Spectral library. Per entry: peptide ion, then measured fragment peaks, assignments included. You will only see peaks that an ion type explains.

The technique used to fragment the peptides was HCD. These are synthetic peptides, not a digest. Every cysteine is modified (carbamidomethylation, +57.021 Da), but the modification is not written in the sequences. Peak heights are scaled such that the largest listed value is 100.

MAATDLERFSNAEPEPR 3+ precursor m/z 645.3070
112.087: 5 (R-NH3 immonium)
120.081: 14 (F immonium)
145.097: 4 (int AT-CO)
155.081: 6 (int AT-H2O)
158.092: 7 (y1-NH3)
173.092: 5 (int AT)
175.090: 54 (a2)
175.118: 26 (y1)
199.108: 4 (int EP-CO)
203.085: 36 (b2)
227.103: 6 (int EP)
255.145: 32 (y2-NH3)
270.110: 5 (int ATD-H2O)
272.171: 100 (y2)
274.121: 10 (b3)
288.119: 5 (int ATD)
481.239: 4 (y4-NH3)
498.267: 59 (y4)
601.805: 7 (y10++)
627.306: 5 (y5)
666.321: 4 (y11++)
698.344: 5 (y6)
722.863: 23 (y12++)
780.377: 11 (y13++)
812.392: 4 (y7)
830.898: 9 (y14++)
831.400: 11 (y14++ 13C)
857.901: 4 (y15-NH3++)
866.416: 20 (y15++)
899.412: 7 (y8)
901.936: 13 (y16++)
1046.487: 9 (y9)
Match probability: 99%

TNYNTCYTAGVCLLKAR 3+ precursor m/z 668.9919
129.066: 25 (int AG)
133.043: 20 (C(cam) immonium)
136.076: 65 (Y immonium)
175.119: 33 (y1)
188.103: 12 (a2)
198.088: 9 (b2-H2O)
199.071: 14 (b2-NH3)
199.180: 15 (int LL-CO)
216.098: 100 (b2)
227.176: 9 (int LL)
246.155: 18 (y2)
250.119: 12 (int NY-CO)
262.086: 17 (int TC)
278.114: 17 (int NY)
296.106: 16 (int CY-CO)
324.101: 9 (int CY)
361.151: 11 (b3-H2O)
362.136: 8 (b3-NH3)
374.251: 25 (y3)
376.129: 10 (int NTC)
379.162: 21 (b3)
380.731: 12 (y6++)
425.150: 10 (int TCY)
458.771: 14 (y8++)
476.177: 7 (b4-NH3)
487.335: 29 (y4)
494.293: 16 (y9++)
544.816: 16 (y10++)
600.422: 25 (y5)
626.348: 19 (y11++)
706.365: 16 (y12++)
756.884: 16 (y13++)
760.449: 66 (y6)
813.907: 12 (y14++)
859.526: 13 (y7)
895.441: 8 (y15++)
916.541: 84 (y8)
987.579: 59 (y9)
1088.623: 62 (y10)
1251.697: 29 (y11)
1411.712: 8 (y12)
Match probability: 99%

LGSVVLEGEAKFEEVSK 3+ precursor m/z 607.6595
120.081: 11 (F immonium)
129.102: 19 (y1-H2O)
130.086: 4 (y1-NH3)
143.118: 14 (a2)
147.113: 11 (y1)
159.113: 12 (int SV-CO)
171.113: 32 (b2)
185.165: 8 (int VL-CO)
187.108: 11 (int SV)
213.160: 7 (int VL)
215.139: 5 (int LE-CO)
226.119: 9 (int GSV-H2O)
234.145: 15 (y2)
240.134: 12 (b3-H2O)
243.134: 6 (int LE)
244.129: 5 (int GSV)
258.145: 17 (b3)
286.177: 6 (int SVV)
329.217: 7 (a4)
333.214: 5 (y3)
339.203: 14 (b4-H2O)
343.199: 8 (int GSVV)
357.215: 6 (b4)
462.257: 5 (y4)
469.252: 6 (y8++)
562.286: 17 (y10++)
591.299: 5 (y5)
601.658: 16 (precursor-H2O+++)
617.801: 8 (y11-H2O++)
626.805: 27 (y11++)
683.348: 71 (y12++)
732.883: 100 (y13++)
738.368: 14 (y6)
773.413: 5 (y14-H2O++)
782.414: 21 (y14++)
825.933: 47 (y15++)
845.437: 14 (y16-H2O++)
854.444: 79 (y16++)
937.497: 9 (y8)
1123.563: 13 (y10)
1252.609: 10 (y11)
1365.685: 6 (y12)
Match probability: 99%

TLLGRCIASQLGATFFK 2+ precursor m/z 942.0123
120.081: 98 (F immonium)
129.102: 100 (y1-H2O)
130.086: 32 (y1-NH3)
147.113: 56 (y1)
187.144: 28 (a2)
215.138: 31 (b2)
249.125: 16 (int TF)
276.168: 17 (y2-H2O)
294.181: 100 (y2)
441.247: 57 (y3)
541.794: 16 (b10-H2O++)
542.294: 45 (y4)
550.800: 22 (b10++)
598.332: 13 (b11-H2O++)
607.341: 23 (b11++)
626.843: 17 (b12-H2O++)
635.846: 20 (b12++)
670.349: 34 (y6)
712.879: 16 (b14-H2O++)
721.888: 16 (b14++)
786.461: 17 (a7)
814.460: 27 (b7)
885.502: 41 (b8)
933.003: 47 (precursor-H2O++)
933.492: 29 (precursor-NH3++)
972.537: 32 (b9)
1069.561: 22 (y10)
1100.580: 74 (b10)
1185.668: 39 (a11)
1213.674: 34 (b11)
1270.697: 33 (b12)
1313.736: 46 (a13)
1341.743: 45 (b13)
1342.685: 18 (y12)
1414.785: 31 (a14)
1424.762: 24 (b14-H2O)
1442.777: 31 (b14)
1561.846: 43 (a15)
1589.850: 22 (b15)
1708.908: 20 (a16)
1736.927: 15 (b16)
Match probability: 99%

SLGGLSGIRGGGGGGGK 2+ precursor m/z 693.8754
129.102: 26 (y1-H2O)
130.086: 9 (y1-NH3)
147.113: 15 (y1)
171.113: 3 (int LG)
173.128: 100 (a2)
186.123: 5 (y2-H2O)
201.123: 26 (b2)
204.134: 13 (y2)
228.134: 6 (int LGG)
240.134: 4 (b3-H2O)
258.145: 9 (b3)
261.155: 9 (y3)
287.171: 5 (a4)
297.156: 8 (b4-H2O)
315.166: 25 (b4)
318.178: 6 (y4)
375.199: 6 (y5)
410.238: 3 (b5-H2O)
432.219: 4 (y6)
480.252: 14 (y12++)
536.797: 10 (y13++)
546.263: 12 (y8)
565.307: 19 (y14++)
584.815: 4 (y15-H2O++)
593.817: 90 (y15++)
650.360: 24 (y16++)
684.871: 16 (precursor-H2O++)
685.358: 13 (precursor-NH3++)
702.363: 11 (y9)
815.452: 4 (y10)
841.490: 6 (b9)
855.441: 6 (y11-NH3)
872.469: 29 (y11)
941.492: 7 (y12-H2O)
942.475: 8 (y12-NH3)
959.500: 64 (y12)
1072.586: 12 (y13)
1126.603: 6 (b14)
1129.606: 12 (y14)
1155.624: 5 (a15)
1168.619: 7 (y15-H2O)
1169.607: 8 (y15-NH3)
1183.615: 9 (b15)
1186.629: 77 (y15)
1212.651: 5 (a16)
1240.636: 10 (b16)
Match probability: 99%